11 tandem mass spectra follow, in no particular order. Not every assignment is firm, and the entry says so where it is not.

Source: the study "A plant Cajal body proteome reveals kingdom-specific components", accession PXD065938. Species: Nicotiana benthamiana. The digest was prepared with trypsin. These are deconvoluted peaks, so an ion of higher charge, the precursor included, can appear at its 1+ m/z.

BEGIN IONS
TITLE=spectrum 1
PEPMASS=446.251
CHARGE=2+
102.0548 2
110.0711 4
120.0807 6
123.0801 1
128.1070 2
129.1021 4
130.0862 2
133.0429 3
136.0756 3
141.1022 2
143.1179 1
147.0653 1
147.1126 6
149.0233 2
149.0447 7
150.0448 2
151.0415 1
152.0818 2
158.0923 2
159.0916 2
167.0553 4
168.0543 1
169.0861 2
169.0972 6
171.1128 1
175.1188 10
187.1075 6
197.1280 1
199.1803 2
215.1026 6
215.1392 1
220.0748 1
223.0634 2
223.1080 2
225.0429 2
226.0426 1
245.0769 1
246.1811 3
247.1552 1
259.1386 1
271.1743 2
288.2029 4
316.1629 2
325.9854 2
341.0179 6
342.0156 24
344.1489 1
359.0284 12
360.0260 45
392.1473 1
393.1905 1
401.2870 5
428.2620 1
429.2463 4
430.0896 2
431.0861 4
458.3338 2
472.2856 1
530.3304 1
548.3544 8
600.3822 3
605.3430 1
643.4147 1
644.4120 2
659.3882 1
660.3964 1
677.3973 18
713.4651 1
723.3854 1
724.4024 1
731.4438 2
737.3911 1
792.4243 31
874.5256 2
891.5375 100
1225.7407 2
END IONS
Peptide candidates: {"VDEFILR": 0.98}
Monoisotopic mass: 890.4862 Da
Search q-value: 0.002
Ions assigned:
792.4243  y6
677.3973  y5
175.1188  y1
548.3544  y4
215.1026  b2
120.0807  F immonium
187.1075  a2
401.2870  y3
288.2029  y2
271.1743  y2-NH3
158.0923  y1-NH3
102.0548  E immonium
392.1473  internal DEF
344.1489  b3
659.3882  y5-H2O

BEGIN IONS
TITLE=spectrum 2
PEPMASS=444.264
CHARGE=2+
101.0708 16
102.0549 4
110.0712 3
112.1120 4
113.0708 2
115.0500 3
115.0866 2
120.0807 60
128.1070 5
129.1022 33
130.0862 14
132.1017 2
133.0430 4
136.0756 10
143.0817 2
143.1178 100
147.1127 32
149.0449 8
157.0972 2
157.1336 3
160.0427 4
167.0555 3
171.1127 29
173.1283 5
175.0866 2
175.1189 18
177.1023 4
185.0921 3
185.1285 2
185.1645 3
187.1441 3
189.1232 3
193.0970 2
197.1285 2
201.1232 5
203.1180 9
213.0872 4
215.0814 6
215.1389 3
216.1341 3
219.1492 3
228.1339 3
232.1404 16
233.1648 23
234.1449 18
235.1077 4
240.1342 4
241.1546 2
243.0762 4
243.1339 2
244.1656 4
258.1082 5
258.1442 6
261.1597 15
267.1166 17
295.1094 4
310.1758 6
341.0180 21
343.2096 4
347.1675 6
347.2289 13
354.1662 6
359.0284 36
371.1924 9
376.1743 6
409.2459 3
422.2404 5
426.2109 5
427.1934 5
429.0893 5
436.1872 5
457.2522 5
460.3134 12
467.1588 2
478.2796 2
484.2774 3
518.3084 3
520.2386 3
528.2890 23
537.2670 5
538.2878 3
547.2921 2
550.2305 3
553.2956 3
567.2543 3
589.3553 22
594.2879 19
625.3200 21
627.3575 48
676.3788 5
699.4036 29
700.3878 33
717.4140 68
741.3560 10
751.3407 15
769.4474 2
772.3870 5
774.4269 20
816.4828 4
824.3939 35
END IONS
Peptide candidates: {"AVQELLSK": 0.98}
Monoisotopic mass: 886.5124 Da
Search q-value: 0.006
Ions assigned:
143.1178  a2
717.4140  y6
129.1022  y1-H2O
700.3878  y6-NH3
147.1127  y1
171.1127  b2
699.4036  y6-H2O
589.3553  y5
234.1449  y2
101.0708  Q immonium
130.0862  y1-NH3
347.2289  y3
460.3134  y4
371.1924  internal QEL
102.0549  E immonium
816.4828  y7
484.2774  internal QELL
216.1341  y2-H2O

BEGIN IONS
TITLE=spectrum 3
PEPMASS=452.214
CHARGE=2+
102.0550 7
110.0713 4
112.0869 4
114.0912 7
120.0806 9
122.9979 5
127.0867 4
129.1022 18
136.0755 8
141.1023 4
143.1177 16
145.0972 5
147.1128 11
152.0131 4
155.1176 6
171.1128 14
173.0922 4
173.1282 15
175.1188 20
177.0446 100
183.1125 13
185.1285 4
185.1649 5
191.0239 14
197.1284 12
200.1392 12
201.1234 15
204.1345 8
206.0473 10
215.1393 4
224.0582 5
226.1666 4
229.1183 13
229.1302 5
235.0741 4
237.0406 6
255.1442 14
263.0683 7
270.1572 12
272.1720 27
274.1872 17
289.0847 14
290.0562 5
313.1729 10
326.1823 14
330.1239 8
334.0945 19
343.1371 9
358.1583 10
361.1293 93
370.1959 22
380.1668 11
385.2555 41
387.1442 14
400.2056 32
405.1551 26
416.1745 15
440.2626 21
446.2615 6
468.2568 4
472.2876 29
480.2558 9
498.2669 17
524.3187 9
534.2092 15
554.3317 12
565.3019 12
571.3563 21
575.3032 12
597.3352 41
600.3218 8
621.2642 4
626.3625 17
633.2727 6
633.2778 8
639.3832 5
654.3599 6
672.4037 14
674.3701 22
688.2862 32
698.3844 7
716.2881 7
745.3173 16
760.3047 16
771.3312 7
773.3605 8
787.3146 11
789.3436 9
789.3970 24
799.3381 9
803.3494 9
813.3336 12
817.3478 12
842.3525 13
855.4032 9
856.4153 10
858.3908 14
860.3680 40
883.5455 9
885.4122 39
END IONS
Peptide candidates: no peptide assigned

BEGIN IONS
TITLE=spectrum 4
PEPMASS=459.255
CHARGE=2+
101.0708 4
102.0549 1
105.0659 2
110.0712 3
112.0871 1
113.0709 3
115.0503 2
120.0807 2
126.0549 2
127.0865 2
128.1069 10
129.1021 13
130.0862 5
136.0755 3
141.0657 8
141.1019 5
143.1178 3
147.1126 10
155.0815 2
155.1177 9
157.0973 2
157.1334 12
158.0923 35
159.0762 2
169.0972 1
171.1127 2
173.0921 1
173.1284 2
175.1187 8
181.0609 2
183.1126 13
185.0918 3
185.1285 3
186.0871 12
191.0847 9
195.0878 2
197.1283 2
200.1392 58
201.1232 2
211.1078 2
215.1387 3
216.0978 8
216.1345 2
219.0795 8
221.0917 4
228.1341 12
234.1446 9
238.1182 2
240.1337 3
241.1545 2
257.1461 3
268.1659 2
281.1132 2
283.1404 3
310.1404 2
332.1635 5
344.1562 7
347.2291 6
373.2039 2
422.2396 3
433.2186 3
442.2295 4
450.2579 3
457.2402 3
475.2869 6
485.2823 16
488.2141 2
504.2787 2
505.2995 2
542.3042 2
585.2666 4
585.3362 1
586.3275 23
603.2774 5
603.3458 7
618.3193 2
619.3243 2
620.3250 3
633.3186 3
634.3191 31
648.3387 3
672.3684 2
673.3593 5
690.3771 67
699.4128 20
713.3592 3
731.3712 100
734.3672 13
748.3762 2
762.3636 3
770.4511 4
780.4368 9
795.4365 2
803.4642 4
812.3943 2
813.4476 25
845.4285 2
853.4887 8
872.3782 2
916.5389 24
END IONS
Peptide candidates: {"NLSQQLSK": 0.99}
Monoisotopic mass: 916.4978 Da
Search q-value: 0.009
Ions assigned:
690.3771  y6
200.1392  a2
129.1021  y1-H2O
228.1341  b2
147.1126  y1
234.1446  y2
344.1562  internal SQQ
603.3458  y5
475.2869  y4
347.2291  y3
130.0862  y1-NH3
101.0708  Q immonium
803.4642  y7
457.2402  internal LSQQ
216.1345  y2-H2O
211.1078  b2-NH3
672.3684  y6-H2O
585.3362  y5-H2O

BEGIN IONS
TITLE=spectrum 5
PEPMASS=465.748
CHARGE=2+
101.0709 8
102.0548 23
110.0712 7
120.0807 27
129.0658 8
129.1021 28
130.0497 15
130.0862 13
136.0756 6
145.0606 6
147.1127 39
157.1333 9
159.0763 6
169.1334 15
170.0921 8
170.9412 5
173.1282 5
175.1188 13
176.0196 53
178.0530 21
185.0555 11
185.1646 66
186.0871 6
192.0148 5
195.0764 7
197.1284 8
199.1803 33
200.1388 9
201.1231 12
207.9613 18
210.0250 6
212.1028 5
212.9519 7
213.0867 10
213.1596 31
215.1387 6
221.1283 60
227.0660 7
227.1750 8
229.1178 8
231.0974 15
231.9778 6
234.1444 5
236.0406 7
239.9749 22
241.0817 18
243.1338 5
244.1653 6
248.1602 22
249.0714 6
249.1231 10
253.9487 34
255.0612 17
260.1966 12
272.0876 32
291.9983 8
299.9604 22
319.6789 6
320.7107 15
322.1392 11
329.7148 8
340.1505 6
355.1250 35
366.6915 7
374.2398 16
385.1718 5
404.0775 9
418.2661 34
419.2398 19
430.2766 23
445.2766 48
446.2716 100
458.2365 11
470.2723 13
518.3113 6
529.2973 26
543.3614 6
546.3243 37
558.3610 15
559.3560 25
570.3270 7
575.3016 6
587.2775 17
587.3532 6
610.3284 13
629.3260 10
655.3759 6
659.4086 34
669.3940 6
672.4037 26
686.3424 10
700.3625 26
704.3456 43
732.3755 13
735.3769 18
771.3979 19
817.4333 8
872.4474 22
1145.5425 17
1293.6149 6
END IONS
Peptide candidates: {"EENLANLK": 0.98}
Monoisotopic mass: 929.4818 Da
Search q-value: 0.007
Ions assigned:
445.2766  y4
147.1127  y1
355.1250  b3-H2O
129.1021  y1-H2O
672.4037  y6
102.0548  a1
241.0817  b2-H2O
374.2398  y3
558.3610  y5
231.0974  a2
130.0862  y1-NH3
260.1966  y2
655.3759  y6-NH3

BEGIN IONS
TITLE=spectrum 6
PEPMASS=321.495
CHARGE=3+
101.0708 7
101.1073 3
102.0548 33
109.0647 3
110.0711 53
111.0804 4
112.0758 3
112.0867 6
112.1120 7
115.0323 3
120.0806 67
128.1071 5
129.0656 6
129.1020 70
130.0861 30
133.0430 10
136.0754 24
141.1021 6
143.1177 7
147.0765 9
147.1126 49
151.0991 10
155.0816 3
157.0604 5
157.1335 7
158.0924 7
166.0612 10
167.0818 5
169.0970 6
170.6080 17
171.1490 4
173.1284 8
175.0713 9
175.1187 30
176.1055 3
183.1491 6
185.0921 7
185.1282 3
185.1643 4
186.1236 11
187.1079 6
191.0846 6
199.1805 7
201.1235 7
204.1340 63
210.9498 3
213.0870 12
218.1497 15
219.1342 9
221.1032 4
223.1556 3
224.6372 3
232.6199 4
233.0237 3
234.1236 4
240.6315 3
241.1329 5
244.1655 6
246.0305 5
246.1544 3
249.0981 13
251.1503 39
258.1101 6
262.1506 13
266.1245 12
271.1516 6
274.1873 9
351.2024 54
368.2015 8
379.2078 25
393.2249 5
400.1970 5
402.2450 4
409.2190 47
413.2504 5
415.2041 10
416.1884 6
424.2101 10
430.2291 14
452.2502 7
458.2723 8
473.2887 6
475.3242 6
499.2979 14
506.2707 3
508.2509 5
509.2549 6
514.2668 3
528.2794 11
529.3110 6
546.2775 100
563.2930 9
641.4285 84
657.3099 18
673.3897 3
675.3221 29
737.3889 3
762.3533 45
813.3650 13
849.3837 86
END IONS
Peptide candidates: {"ISSEHFSR": 0.99}
Monoisotopic mass: 961.4617 Da
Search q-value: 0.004
Ions assigned:
546.2775  y4
849.3837  y7
120.0806  F immonium
110.0711  H immonium
409.2190  y3
762.3533  y6
102.0548  E immonium
175.1187  y1
675.3221  y5
657.3099  y5-H2O
262.1506  y2
173.1284  a2
201.1235  b2
158.0924  y1-NH3
112.0867  R-NH3 immonium
416.1884  y7-H2O^2

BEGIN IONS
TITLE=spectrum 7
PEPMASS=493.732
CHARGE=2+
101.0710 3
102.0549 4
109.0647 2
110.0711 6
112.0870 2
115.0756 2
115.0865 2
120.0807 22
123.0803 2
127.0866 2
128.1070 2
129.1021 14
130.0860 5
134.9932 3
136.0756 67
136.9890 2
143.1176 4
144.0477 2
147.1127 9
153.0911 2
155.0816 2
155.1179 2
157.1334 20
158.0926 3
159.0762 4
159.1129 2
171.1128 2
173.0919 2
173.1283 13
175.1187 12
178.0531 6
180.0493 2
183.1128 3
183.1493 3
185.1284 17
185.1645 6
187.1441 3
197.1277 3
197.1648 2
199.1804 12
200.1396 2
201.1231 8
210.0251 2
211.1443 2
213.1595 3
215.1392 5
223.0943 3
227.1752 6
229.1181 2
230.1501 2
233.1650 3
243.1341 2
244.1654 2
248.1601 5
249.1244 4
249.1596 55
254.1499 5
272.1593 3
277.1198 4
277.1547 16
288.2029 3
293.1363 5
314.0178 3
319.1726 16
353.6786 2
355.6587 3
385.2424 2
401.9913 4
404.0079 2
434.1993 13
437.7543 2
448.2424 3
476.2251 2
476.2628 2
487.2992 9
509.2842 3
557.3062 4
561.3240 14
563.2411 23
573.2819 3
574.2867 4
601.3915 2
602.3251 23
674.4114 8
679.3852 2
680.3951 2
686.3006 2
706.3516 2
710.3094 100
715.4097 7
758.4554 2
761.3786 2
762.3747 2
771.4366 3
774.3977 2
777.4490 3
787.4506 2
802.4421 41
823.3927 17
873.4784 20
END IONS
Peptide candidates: {"YLFEDGSR": 0.90}
Monoisotopic mass: 985.4505 Da
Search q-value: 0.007
Ions assigned:
710.3094  y6
136.0756  Y immonium
249.1596  a2
563.2411  y5
120.0807  F immonium
823.3927  y7
277.1547  b2
319.1726  y3
434.1993  y4
175.1187  y1
249.1244  internal FE-CO
102.0549  E immonium
277.1198  internal FE
158.0926  y1-NH3
355.6587  y6^2
112.0870  R-NH3 immonium

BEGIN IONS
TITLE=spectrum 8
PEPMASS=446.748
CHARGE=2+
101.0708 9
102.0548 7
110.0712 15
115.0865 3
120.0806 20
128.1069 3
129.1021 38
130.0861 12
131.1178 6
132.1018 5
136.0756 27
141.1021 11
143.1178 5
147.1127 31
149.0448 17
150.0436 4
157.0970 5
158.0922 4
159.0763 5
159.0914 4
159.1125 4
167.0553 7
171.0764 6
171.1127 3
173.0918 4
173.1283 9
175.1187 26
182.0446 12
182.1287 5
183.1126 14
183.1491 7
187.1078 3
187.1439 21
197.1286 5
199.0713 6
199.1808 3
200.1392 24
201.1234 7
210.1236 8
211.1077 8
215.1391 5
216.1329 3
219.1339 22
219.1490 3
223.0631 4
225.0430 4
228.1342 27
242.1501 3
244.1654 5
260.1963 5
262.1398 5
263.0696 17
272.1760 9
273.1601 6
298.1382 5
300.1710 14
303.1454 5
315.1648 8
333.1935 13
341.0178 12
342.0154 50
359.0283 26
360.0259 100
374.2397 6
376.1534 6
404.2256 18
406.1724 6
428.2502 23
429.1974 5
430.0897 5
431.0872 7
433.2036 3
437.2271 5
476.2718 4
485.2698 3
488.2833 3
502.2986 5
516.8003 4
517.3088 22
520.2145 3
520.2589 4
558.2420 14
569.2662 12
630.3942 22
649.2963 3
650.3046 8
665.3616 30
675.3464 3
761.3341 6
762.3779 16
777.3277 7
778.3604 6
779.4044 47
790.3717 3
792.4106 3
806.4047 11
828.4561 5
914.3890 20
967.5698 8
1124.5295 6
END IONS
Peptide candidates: {"INYQNIK": 0.95}
Monoisotopic mass: 891.4814 Da
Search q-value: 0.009
Ions assigned:
779.4044  y6
129.1021  y1-H2O
147.1127  y1
665.3616  y5
136.0756  Y immonium
228.1342  b2
200.1392  a2
762.3779  y6-NH3
130.0861  y1-NH3
101.0708  Q immonium
211.1077  b2-NH3
210.1236  b2-H2O
406.1724  internal NYQ
374.2397  y3
502.2986  y4
260.1963  y2
520.2145  internal NYQN
485.2698  y4-NH3

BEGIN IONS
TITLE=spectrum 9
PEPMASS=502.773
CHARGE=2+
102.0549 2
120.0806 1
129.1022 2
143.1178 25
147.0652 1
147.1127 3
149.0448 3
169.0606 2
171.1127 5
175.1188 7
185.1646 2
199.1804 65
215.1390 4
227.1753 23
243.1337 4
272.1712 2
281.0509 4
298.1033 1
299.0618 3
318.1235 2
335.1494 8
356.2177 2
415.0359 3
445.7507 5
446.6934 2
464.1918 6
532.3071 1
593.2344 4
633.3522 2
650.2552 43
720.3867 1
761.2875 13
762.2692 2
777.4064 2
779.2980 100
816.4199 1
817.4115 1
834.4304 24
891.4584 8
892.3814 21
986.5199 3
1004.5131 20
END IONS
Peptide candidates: {"GIGGSTANSIK": 0.95}
Monoisotopic mass: 1003.5298 Da
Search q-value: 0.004
Ions assigned:
143.1178  a2
834.4304  y9
171.1127  b2
147.1127  y1
777.4064  y8
129.1022  y1-H2O
633.3522  y6
532.3071  y5
816.4199  y9-H2O
817.4115  y9-NH3
720.3867  y7

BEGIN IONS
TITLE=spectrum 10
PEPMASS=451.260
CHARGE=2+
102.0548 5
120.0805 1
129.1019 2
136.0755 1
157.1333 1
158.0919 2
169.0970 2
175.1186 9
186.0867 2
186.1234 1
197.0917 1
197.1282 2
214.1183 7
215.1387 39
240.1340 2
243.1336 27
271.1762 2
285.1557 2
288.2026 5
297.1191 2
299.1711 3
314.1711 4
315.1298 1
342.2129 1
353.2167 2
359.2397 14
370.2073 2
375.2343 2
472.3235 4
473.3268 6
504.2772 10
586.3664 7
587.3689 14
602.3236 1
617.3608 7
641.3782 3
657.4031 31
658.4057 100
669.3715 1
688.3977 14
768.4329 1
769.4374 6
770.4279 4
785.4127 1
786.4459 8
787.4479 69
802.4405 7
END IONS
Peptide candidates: {"VNALESLR": 0.99}
Monoisotopic mass: 900.5029 Da
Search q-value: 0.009
Ions assigned:
688.3977  y6
504.2772  y4
175.1186  y1
214.1183  b2
802.4405  y7
617.3608  y5
102.0548  E immonium
288.2026  y2
285.1557  b3
375.2343  y3
158.0919  y1-NH3
271.1762  y2-NH3
186.1234  a2
197.0917  b2-NH3
785.4127  y7-NH3

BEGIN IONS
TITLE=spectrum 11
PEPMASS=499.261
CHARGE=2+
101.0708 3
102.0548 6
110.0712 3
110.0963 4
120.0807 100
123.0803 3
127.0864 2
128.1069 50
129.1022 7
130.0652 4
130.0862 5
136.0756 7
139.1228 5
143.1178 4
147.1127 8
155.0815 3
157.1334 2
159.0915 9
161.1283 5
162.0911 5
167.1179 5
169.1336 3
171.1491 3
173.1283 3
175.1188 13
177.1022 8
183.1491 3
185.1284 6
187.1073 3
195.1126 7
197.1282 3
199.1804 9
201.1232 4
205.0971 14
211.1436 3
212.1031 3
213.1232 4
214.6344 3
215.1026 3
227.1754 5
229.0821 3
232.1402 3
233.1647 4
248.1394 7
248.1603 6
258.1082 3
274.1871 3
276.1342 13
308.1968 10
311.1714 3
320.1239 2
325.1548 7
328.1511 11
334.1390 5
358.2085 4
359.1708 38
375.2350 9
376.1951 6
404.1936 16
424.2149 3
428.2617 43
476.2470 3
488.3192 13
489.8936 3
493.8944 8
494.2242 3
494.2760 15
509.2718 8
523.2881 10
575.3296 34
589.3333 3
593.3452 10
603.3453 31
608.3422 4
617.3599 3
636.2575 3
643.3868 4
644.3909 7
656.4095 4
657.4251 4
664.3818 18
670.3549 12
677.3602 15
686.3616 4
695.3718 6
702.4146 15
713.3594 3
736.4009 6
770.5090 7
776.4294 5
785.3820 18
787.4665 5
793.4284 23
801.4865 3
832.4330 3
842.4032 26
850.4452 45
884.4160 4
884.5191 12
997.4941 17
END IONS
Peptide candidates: no peptide assigned